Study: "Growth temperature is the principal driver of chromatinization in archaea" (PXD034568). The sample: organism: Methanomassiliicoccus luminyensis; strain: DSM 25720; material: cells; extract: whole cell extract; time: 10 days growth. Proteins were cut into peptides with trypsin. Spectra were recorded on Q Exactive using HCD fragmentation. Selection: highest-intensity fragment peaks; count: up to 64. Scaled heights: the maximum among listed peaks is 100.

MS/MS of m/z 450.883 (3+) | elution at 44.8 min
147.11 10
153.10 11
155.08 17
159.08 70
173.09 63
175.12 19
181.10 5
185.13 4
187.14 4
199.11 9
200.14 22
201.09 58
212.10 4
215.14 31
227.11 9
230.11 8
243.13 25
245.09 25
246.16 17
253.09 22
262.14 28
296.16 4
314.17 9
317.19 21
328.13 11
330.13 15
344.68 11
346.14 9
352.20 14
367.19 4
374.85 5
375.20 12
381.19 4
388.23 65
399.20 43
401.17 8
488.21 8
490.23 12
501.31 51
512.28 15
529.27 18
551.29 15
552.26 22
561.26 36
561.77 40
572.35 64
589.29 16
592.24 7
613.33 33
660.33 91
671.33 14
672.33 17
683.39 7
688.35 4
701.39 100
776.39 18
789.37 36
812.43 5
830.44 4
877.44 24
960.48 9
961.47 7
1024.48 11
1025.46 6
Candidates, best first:
  TGAPM[Oxidation]TYTIHDK [0.99]
Modified residues: oxidation on M5
Molecular formula: C58H91N15O20S
Intensity explained: 30%
Bonds covered: 10 of 11
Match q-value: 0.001
Marked peaks:
147.11: y1
262.14: y2
399.20: y3
512.28: y4
613.33: y5
776.39: y6
877.44: y7
1024.48: y8
561.26: y9++
159.08: b2
230.11: b3
381.19: y3-H2O
529.27: y9-CH4SO++
552.26: y9-H2O++
212.10: b3-H2O
328.13: internal-PM[Oxidation]T-H2O
346.14: internal-PM[Oxidation]T
352.20: internal-TIH
561.77: y9++ iso1